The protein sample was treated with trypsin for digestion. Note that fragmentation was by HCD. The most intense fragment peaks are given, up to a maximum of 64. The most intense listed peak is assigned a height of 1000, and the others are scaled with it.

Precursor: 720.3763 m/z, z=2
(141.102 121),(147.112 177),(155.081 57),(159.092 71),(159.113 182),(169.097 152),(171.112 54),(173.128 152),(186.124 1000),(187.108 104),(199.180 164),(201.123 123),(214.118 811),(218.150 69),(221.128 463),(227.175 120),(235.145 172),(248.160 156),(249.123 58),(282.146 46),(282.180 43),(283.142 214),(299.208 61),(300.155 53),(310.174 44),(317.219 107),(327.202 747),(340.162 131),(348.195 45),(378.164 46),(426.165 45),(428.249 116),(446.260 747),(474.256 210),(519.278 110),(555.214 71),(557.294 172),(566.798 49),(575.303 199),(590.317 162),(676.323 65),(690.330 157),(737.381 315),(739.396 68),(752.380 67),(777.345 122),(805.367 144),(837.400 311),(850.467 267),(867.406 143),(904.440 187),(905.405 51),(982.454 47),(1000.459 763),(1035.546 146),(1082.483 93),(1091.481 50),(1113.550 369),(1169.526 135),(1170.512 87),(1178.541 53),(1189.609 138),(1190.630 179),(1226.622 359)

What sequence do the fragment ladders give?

The precursor ion at m/z 720.3763 carries charge 2+, so its neutral mass is 1438.738 Da.

From the C-terminus, the y series, with water plus one proton (19.018) as its origin:
y1 147.112: +128.094 = K
y2 248.160: +101.048 = T
y4 446.260: +198.100 = tentatively P + T, order unknown
y5 575.303: +129.043 = E
y6 690.330: +115.027 = D
y7 837.400: +147.070 = F
y8 1000.459: +163.059 = Y
y9 1113.550: +113.091 = L/I
y10 1226.622: +113.072 = L/I
Delta mass, final y ion to intact peptide (MH+): 213.12 = tentatively G + R, or N + V, order unknown

The b series goes from the N-terminus, and its starting value is a proton (1.007):
b2 214.118: +213.111 = tentatively G + R, or N + V, order unknown
b3 327.202: +113.084 = L/I

These steps get as far as <213.111>LLYFDE<198.100>TK, leaving the gaps open. Read L as L or I.

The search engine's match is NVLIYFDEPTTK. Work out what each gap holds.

NV weighs 213.111, for the gap of 213.111.
PT weighs 198.100, for the gap of 198.100.
Whole peptide: calculated 1438.734 Da, measured 1438.738.

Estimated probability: 0.99
Assigned peaks:
y1+	147.11
a2+	186.12
int LI-CO	199.18
b2+	214.12
int LI	227.18
y2+	248.16
int PTT-H2O	282.15
a3+	299.21
int PTT	300.16
b3-NH3+	310.17
b3+	327.20
int YFD	426.17
y4-H2O+	428.25
y4+	446.26
y5-H2O+	557.29
y5+	575.30
y6+	690.33
y7+	837.40
y8-H2O+	982.45
y8+	1000.46
y9+	1113.55
y10+	1226.62